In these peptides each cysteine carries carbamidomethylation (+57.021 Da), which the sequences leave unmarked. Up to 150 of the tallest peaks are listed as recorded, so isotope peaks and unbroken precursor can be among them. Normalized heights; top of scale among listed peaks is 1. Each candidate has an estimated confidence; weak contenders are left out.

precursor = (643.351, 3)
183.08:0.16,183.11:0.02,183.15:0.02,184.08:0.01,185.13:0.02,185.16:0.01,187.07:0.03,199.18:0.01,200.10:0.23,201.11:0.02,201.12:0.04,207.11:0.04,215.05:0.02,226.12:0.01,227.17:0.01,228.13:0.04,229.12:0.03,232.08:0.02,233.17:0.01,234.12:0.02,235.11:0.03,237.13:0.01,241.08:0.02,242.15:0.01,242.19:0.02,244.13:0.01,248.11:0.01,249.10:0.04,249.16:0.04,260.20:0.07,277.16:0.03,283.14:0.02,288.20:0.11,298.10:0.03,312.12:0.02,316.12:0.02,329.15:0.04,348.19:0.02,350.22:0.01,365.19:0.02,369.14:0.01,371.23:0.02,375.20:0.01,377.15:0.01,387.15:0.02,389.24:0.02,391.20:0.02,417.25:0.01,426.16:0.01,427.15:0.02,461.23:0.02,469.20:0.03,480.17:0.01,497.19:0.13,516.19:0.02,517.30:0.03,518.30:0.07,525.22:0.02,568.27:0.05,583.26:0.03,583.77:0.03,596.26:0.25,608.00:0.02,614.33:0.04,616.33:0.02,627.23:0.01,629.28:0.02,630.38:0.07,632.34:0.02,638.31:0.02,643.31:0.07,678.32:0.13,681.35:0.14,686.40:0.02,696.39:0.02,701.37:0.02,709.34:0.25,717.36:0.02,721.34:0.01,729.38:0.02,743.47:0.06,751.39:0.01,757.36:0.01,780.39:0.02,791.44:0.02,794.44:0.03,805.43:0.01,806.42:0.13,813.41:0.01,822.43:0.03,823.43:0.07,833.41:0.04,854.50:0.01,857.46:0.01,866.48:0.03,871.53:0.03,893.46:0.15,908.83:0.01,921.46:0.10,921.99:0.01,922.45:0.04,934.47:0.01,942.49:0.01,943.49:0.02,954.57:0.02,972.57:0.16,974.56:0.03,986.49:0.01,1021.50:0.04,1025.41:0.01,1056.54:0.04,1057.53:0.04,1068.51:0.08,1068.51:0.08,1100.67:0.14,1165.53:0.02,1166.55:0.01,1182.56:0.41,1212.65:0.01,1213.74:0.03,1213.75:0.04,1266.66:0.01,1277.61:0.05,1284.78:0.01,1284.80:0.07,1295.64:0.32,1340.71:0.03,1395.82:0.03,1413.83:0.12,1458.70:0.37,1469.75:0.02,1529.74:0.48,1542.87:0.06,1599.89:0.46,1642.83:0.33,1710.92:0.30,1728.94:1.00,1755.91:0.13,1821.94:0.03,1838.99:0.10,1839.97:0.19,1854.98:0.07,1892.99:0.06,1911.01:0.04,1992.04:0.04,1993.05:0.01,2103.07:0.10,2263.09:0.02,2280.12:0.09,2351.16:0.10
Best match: AQEGEEALKTQLLQELK
Reliability: 99%
Intensity explained: 37%; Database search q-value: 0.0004; Taxon: Nematostella vectensis; Neutral mass: 1927.031 Da; Residues the ladder does not order: A1-Q2, L16-K17
Fragment ions:
* 260.20 = y(2)
* 389.24 = y(3)
* 517.30 = y(4)
* 630.38 = y(5)
* 743.47 = y(6)
* 871.53 = y(7)
* 972.57 = y(8)
* 1100.67 = y(9)
* 1213.75 = y(10)
* 1284.80 = y(11)
* 1413.83 = y(12)
* 1542.87 = y(13)
* 1599.89 = y(14)
* 1728.94 = y(15)
* 200.10 = b(2)
* 329.15 = b(3)
* 242.19 = y(2)-H2O
* 371.23 = y(3)-H2O
* 854.50 = y(7)-NH3
* 954.57 = y(8)-H2O
* 1395.82 = y(12)-H2O
* 791.44 = y(14)-H2O++
* 1710.92 = y(15)-H2O
* 1838.99 = y(16)-H2O
* 1839.97 = y(16)-NH3
* 183.08 = b(2)-NH3
* 312.12 = b(3)-NH3
* 369.14 = b(4)-NH3
* 627.23 = b(6)-NH3
* 298.10 = int. EGE-H2O
* 316.12 = int. EGE
* 387.15 = int. GEEA
* 184.08 = b(2)-NH3 isotope
* 201.11 = b(2) isotope

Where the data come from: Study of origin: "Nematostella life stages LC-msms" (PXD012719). The sample was taken from Nematostella vectensis. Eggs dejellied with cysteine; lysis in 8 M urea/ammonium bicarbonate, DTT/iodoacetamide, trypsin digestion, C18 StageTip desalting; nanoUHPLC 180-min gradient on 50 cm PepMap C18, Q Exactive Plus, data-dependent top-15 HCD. Proteins were cut into peptides with trypsin. Peaks come from MaxQuant's processed lists, in which most multiply charged fragments are given as 1+.